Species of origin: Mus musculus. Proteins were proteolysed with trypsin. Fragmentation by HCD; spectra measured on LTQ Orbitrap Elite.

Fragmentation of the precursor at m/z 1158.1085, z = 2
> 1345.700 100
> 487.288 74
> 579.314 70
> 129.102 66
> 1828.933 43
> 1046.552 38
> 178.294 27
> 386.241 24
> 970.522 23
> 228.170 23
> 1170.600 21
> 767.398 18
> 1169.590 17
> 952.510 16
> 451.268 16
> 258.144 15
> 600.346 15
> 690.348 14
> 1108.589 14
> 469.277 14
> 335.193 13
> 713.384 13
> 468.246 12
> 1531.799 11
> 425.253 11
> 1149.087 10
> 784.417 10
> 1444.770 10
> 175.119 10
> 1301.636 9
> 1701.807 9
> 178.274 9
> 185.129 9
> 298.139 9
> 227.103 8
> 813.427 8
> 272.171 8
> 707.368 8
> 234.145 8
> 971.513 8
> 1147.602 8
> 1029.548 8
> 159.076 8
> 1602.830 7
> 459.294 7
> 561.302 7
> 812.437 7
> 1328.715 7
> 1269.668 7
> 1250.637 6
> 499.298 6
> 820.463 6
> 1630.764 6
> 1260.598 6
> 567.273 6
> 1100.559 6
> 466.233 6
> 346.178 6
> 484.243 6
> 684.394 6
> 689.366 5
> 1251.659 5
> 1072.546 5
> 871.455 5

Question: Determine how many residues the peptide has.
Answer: 22 amino acid residues.

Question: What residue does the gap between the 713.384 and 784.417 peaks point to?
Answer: Delta = 71.033; match: alanine (A) (residue mass 71.037).

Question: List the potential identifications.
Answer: SAVKTPEASVPTTPELQPFTSK
Chance of being right: 99%
Runners-up: none

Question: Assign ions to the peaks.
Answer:
ion	m/z
y1-H2O	129.102
b2	159.076
int. PE	227.103
int. VK	228.170
y2	234.145
b3	258.144
int. PEA	298.139
y3	335.193
int. PFT	346.178
b4	386.241
a5	459.294
int. PELQ	468.246
b5-H2O	469.277
int. PEASV	484.243
b5	487.288
y5-H2O	561.302
y5	579.314
y6-H2O	689.366
y6-NH3	690.348
y6	707.368
b7	713.384
b8-NH3	767.398
b8	784.417
y7	820.463
b9	871.455
b10-H2O	952.510
b10	970.522
y19^2	1029.548
y9	1046.552
y10	1147.602
b13-H2O	1251.659
b13	1269.668
y12	1345.700
y13	1444.770
y14	1531.799
y15	1602.830
y17	1828.933
Looks chimeric with: GSALGVKADVDMPPYPDTPVQR, charge 2, m/z 1157.08; its peaks: y1 175.119, y4 499.298, y5 600.346, y9 1072.546, y10 1169.590